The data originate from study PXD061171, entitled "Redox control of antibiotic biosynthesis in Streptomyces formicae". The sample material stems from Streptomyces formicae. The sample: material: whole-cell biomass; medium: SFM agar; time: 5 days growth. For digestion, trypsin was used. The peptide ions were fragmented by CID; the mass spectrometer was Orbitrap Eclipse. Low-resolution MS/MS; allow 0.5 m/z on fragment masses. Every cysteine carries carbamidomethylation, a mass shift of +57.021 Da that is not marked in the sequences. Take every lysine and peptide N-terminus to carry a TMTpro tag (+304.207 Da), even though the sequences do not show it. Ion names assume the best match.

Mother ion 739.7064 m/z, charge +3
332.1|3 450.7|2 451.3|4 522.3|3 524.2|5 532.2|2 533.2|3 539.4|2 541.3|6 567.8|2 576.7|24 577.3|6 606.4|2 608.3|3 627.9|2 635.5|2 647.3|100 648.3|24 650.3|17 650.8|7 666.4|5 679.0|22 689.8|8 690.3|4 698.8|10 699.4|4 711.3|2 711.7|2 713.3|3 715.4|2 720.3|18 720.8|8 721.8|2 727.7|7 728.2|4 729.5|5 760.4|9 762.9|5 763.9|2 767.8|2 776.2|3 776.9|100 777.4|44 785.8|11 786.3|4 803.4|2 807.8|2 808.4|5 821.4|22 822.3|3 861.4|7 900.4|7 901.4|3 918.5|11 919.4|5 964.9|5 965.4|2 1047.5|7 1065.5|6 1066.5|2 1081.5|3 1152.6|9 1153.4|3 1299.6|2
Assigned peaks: y6 (647.3), b12-H2O^2 (776.9), y6 iso1 (648.3), b8^2 (576.7), b5 (821.4), b10^2 (679.0), b4 (720.3), y12^2 or b9^2 (650.3), b12^2 (785.8), b6 or y9 (918.5), y13^2 (698.8), b8 (1152.6), y7 (760.4), y8 (861.4), y10 (1065.5), b11^2 (729.5), b8 iso1 (1153.4), b7 (1081.5), b5 iso1 (822.3), y10 iso1 (1066.5), b2 (606.4)
Top candidate: DWGGTPYAFGTIPNFGGR (99%)
Modifications: only the fixed ones
Explained intensity: 67%
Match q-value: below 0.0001
Protein match: Alpha-N-acetylglucosaminidase (KY5_2214, A0A291Q6K1)